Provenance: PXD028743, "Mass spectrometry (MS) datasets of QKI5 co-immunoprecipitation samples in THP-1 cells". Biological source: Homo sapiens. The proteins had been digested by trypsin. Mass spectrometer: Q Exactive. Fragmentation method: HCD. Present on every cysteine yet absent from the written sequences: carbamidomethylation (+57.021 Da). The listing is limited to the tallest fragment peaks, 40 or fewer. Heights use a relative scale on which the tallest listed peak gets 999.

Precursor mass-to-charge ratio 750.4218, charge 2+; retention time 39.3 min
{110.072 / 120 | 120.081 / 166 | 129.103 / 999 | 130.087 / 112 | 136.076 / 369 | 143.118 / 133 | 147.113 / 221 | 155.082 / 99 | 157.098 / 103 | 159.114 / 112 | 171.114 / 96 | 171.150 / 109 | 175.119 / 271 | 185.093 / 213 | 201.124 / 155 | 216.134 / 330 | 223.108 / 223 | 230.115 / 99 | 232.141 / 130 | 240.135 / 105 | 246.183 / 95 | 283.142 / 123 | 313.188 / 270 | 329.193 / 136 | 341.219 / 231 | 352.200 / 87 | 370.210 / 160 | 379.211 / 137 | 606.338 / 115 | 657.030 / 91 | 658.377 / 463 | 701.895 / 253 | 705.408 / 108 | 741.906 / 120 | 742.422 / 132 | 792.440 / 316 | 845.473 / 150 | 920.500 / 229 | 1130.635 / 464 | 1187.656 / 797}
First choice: PSKGPLQSVQVFGR
Posterior probability: 0.99
Other candidates: -
Modified residues: none
Elemental formula: C67H110N20O19
Monoisotopic mass: 1498.8256 Da
From protein: Small ribosomal subunit protein uS9 (RPS16, P62249)
Location: 2-15
Protein's organism: Homo sapiens
Observed mass: 1498.829 Da
Stretches of unproven order: P5-L6, Q10-V11
Labelled peaks:
- 120.08: imm(F)
- 155.08: internal-GP
- 157.10: a2
- 175.12: y1
- 185.09: b2
- 216.13: internal-SK
- 232.14: y2
- 313.19: b3
- 352.20: b4-H2O
- 370.21: b4
- 379.21: y3
- 606.34: y5
- 658.38: y12^2
- 701.90: y13^2
- 705.41: y6
- 741.91: prec-NH3^2
- 792.44: y7
- 920.50: y8
- 1130.64: y10
- 1187.66: y11